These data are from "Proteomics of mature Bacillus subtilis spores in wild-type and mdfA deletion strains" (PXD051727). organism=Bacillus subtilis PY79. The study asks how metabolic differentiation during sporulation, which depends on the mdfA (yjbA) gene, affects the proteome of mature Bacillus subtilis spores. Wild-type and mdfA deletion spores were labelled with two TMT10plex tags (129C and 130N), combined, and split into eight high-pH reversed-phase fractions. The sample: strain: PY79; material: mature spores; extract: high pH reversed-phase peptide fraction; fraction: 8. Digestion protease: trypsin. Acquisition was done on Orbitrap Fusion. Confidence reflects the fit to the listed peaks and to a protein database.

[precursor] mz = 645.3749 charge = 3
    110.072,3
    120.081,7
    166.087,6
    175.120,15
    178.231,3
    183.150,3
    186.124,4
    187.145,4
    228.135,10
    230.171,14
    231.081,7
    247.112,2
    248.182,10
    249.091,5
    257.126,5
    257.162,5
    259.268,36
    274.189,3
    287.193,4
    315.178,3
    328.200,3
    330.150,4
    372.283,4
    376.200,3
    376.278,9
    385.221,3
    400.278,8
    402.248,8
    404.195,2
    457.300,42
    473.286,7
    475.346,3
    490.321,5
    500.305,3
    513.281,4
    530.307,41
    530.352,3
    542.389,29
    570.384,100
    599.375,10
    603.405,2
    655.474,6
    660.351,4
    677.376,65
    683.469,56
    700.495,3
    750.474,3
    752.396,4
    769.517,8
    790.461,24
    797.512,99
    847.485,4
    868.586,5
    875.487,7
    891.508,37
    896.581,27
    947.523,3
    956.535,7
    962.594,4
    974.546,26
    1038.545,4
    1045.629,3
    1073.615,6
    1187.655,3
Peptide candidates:
1. [TMT6plex]-GLGIINVM[Oxidation]TLFGAGAVR (confidence 0.99)
Modified residues: a TMT 6/10/11-plex tag on the N-terminus and oxidation on M8
Molecular formula: C84[13C]4H149N22[15N]O23S
Mass error: +0.3 ppm
Backbone bonds with an ion: 15 of 16
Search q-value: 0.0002
Protein: HPr kinase/phosphorylase (hprK, O34483)
Observed mass: 1933.103 Da
Residues the ladder does not order: G14-A15
Marked peaks: 570.38 (b4), 797.51 (b6), 677.38 (y7), 683.47 (b5), 457.30 (b3), 530.31 (y6), 891.51 (y9), 542.39 (a4), 896.58 (b7), 974.55 (y10-CH4SO), 790.46 (y8), 175.12 (y1), 230.17 (whole tag), 228.14 (internal IN), 402.25 (y4), 769.52 (a6), 400.28 (b2), 231.08 (internal M[Oxidation]T-H2O), 473.29 (y5), 120.08 (imm. F), 1073.62 (y11-CH4SO), 655.47 (a5), 868.59 (a7), 257.16 (y2-NH3), 257.13 (internal GAGA), 249.09 (internal M[Oxidation]T), 660.35 (y7-NH3), 1038.55 (y10), 287.19 (b1), 513.28 (y6-NH3), 372.28 (a2), 328.20 (y3-NH3), 1187.66 (y12-CH4SO), 385.22 (y4-NH3), 274.19 (y2), 247.11 (internal VM[Oxidation])